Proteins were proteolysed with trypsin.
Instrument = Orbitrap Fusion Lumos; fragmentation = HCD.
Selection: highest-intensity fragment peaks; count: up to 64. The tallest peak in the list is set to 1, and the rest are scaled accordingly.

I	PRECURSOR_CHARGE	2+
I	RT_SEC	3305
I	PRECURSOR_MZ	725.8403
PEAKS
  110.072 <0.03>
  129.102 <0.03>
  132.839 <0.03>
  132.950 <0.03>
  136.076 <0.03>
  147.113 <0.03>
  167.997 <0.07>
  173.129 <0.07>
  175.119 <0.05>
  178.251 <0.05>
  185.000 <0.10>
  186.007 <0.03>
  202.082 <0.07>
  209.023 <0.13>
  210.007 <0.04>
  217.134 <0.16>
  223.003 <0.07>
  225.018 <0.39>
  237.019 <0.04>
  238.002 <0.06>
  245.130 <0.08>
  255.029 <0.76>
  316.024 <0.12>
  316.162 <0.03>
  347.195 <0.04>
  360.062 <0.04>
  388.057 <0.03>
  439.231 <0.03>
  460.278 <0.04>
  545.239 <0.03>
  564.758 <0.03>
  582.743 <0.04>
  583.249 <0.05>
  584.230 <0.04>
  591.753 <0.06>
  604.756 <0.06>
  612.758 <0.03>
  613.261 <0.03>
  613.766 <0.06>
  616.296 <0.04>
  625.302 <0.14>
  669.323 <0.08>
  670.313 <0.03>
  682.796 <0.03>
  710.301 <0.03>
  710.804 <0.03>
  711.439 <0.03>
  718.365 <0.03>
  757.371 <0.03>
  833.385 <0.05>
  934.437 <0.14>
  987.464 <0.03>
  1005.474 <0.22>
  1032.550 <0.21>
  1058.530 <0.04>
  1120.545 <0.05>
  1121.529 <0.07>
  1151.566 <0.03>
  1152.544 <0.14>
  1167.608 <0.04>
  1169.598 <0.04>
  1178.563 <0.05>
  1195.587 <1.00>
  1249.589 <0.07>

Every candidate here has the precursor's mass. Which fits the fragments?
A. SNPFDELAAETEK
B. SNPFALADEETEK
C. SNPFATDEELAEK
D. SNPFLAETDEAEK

C, that is, SNPFATDEELAEK. Matched b and y fragment ions: 6 for A, 7 for B, 11 for C and 7 for D.

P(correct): 99%
What each peak is: {"147.113": "y_1", "347.195": "y_3", "460.278": "y_4", "718.365": "y_6", "833.385": "y_7", "934.437": "y_8", "1005.474": "y_9", "1152.544": "y_10", "1249.589": "y_11", "625.302": "y_11++", "202.082": "b_2", "129.102": "y_1-H2O", "987.464": "y_9-H2O", "616.296": "y_11-H2O++"}